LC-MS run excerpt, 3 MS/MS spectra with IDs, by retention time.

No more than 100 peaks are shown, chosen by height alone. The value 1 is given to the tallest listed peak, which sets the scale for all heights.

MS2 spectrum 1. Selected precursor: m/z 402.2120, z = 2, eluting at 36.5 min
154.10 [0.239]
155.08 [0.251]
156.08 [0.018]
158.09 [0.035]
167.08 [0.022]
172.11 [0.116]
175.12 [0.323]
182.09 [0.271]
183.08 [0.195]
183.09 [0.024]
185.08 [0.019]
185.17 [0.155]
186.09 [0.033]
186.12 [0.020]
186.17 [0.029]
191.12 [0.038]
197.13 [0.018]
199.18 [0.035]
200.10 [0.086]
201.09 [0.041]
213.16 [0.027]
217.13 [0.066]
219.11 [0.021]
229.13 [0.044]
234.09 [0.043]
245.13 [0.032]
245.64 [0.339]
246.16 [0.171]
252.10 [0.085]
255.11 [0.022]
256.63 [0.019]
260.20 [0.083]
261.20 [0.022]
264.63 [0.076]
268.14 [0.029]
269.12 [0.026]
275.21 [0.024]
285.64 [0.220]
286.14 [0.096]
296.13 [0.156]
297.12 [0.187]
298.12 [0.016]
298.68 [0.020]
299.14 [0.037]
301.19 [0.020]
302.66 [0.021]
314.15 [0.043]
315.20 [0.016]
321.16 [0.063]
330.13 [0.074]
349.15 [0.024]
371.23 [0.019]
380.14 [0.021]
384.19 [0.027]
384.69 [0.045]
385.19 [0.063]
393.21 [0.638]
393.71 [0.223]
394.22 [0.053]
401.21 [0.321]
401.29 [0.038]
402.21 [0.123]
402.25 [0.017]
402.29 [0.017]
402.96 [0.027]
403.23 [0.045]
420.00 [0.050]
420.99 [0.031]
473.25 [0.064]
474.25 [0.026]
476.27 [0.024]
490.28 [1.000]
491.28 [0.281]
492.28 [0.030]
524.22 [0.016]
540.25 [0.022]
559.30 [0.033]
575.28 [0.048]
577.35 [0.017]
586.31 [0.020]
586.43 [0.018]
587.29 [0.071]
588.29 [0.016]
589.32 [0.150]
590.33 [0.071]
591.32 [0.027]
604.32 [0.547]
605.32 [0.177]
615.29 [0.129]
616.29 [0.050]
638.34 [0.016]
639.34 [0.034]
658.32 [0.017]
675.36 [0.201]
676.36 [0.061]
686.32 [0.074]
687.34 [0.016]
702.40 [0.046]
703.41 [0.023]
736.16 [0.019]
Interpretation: QANPFAR [secure]
Fragment matches: y1-NH3 = 158.09; a2 = 172.11; y1 = 175.12; b2-H2O = 182.09; b2-NH3 = 183.08; b2-H2O iso1 = 183.09; internal AN = 186.09; internal FA-CO = 191.12; b2 = 200.10; internal PF-CO = 217.13; internal FA = 219.11; y2-NH3 = 229.13; internal PF = 245.13; y4++ = 245.64; y2 = 246.16; b3-H2O = 296.13; b3-NH3 = 297.12; b3-NH3 iso1 = 298.12; y5++ = 302.66; b3 = 314.15; precursor-H2O++ = 393.21; precursor-H2O++ iso1 = 393.71; precursor++ = 402.21; y4-NH3 = 473.25; y4-NH3 iso1 = 474.25; y4 = 490.28; y4 iso1 = 491.28; y4 iso2 = 492.28; y5-NH3 = 587.29; y5-NH3 iso1 = 588.29; y5 = 604.32; y5 iso1 = 605.32; y6 = 675.36; y6 iso1 = 676.36

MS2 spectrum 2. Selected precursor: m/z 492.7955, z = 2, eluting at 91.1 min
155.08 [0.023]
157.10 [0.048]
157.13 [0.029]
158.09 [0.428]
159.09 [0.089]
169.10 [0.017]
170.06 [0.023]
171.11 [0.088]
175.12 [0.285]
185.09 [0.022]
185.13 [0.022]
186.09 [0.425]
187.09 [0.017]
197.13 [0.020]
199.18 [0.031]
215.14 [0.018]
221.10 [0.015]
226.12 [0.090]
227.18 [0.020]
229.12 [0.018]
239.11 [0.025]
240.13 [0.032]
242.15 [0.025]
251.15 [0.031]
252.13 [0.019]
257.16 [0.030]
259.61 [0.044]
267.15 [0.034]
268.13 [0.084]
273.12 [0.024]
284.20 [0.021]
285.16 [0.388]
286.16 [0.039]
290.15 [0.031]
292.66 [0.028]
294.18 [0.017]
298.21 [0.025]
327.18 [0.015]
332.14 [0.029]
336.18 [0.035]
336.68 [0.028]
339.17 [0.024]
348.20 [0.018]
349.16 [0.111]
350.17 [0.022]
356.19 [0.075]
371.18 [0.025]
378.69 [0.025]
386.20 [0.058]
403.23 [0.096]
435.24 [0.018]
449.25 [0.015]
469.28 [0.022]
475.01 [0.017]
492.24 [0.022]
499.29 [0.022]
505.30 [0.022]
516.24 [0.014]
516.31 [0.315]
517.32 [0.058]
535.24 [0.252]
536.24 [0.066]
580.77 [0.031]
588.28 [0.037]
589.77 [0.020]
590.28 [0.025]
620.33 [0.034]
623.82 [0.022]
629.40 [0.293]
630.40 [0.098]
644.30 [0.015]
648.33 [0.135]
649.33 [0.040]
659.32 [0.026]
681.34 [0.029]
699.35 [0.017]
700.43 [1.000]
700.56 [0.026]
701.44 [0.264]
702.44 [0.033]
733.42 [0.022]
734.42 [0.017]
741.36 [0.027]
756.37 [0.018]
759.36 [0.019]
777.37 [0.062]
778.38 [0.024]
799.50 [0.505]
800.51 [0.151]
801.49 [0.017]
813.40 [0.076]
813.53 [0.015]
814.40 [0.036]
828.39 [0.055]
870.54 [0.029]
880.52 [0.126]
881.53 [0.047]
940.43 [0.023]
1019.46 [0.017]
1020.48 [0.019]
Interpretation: NAVAIILDR [secure]
Fragment matches: internal AI-CO = 157.13; a2 = 158.09; internal AV = 171.11; y1 = 175.12; internal AI = 185.13; b2 = 186.09; b2 iso1 = 187.09; internal II-CO = 199.18; internal II = 227.18; internal LD = 229.12; internal AVA = 242.15; a3 = 257.16; b3-H2O = 267.15; b3-NH3 = 268.13; y2-NH3 = 273.12; internal VAI = 284.20; b3 = 285.16; b3 iso1 = 286.16; y2 = 290.15; internal AII = 298.21; b4-NH3 = 339.17; b4 = 356.19; y3-NH3 = 386.20; y3 = 403.23; b5 = 469.28; y4-NH3 = 499.29; y4 = 516.31; y4 iso1 = 517.32; y5 = 629.40; y5 iso1 = 630.40; y6 = 700.43; y6 iso1 = 701.44; y6 iso2 = 702.44; y7 = 799.50; y7 iso1 = 800.51; y8 = 870.54

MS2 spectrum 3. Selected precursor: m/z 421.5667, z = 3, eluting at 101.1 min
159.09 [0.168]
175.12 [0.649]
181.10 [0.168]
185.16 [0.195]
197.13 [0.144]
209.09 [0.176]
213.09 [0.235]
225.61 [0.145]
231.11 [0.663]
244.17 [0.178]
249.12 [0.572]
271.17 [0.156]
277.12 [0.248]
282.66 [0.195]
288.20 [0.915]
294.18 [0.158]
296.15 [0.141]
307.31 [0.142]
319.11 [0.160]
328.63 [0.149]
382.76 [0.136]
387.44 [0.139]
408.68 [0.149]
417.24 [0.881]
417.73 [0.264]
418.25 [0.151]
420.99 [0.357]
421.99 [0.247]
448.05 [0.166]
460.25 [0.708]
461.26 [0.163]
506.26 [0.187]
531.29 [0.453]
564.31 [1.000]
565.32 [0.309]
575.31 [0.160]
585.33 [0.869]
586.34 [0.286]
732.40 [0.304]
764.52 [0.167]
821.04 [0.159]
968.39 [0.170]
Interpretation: RLSLDFAGIDR [probable]
Fragment matches: y1 = 175.12; y4 = 460.25; y5 = 531.29; b5 = 585.33; b5 iso1 = 586.34; b6 = 732.40

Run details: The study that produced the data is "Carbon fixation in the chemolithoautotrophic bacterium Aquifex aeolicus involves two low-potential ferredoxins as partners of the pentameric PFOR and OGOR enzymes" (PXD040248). Sample: Aquifex aeolicus. Conditions of this sample: strain: VF5; material: cells; medium: SME mineral medium with H2/CO2 and thiosulfate; time: late exponential phase; extract: soluble fraction. The proteins had been digested by trypsin. Setup: Q Exactive, HCD.